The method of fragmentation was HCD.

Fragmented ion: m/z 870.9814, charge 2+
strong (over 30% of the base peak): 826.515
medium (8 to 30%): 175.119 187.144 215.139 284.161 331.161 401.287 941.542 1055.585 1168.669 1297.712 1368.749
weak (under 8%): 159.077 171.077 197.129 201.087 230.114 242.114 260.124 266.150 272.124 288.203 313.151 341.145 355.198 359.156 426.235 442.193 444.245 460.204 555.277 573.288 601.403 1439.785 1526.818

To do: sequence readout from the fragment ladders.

The precursor's neutral mass is 1739.948 Da, given m/z 870.9814 and charge 2+.

Reading the y ions from the C-terminus, with water plus a proton (19.018) as the start:
y1 175.119: +156.101 = R
y2 288.203: +113.084 = L/I
y3 401.287: +113.084 = L/I
y5 601.403: +200.116 = a gap consistent with L/I + S, or T + V
y7 826.515: +225.112 = a gap consistent with P + Q
y8 941.542: +115.027 = D
y9 1055.585: +114.043 = N
y10 1168.669: +113.084 = L/I
y11 1297.712: +129.043 = E
y12 1368.749: +71.037 = A
y13 1439.785: +71.036 = A
y14 1526.818: +87.033 = S
Last y -> MH+ (whole peptide): 214.14 = a gap consistent with L/I + T

b ladder, starting at 1.007 for a proton, read from the N-terminus:
b2 215.139: +214.132 = a gap consistent with L/I + T
b(n) 444.245: +229.106 = a gap consistent with Q + T
b(n) 573.288: +129.043 = E

Putting the steps together: [gap 214.132]SAAELND[gap 225.112][gap 200.116]LLR. This is not a full sequence. L = Leu or Ile.

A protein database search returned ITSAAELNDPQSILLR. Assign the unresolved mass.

IT accounts for the 214.132 gap (calc. 214.132).
PQ accounts for the 225.112 gap (calc. 225.111).
SI accounts for the 200.116 gap (calc. 200.116).
Total: 1739.942 Da calculated, 1739.948 Da from the precursor.

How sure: 99%
Matched peaks: y_7 at 826.515 | y_9 at 1055.585 | y_10 at 1168.669 | y_11 at 1297.712 | y_12 at 1368.749 | b_3-H2O at 284.161 | y_8 at 941.542 | internal TSAA at 331.161 | y_1 at 175.119 | y_3 at 401.287 | b_2 at 215.139 | a_2 at 187.144 | internal TSA-H2O at 242.114 | b_4-H2O at 355.198 | y_2 at 288.203 | y_14 at 1526.818 | internal TSA at 260.124 | internal AE at 201.087 | internal SAAE at 359.156 | b_2-H2O at 197.129 | b_6 at 573.288 | y_5 at 601.403 | internal SAA at 230.114 | internal PQS at 313.151 | internal AAE at 272.124 | b_5-H2O at 426.235 | b_5 at 444.245 | b_6-H2O at 555.277 | y_13 at 1439.785 | internal SA at 159.077 | internal DPQ at 341.145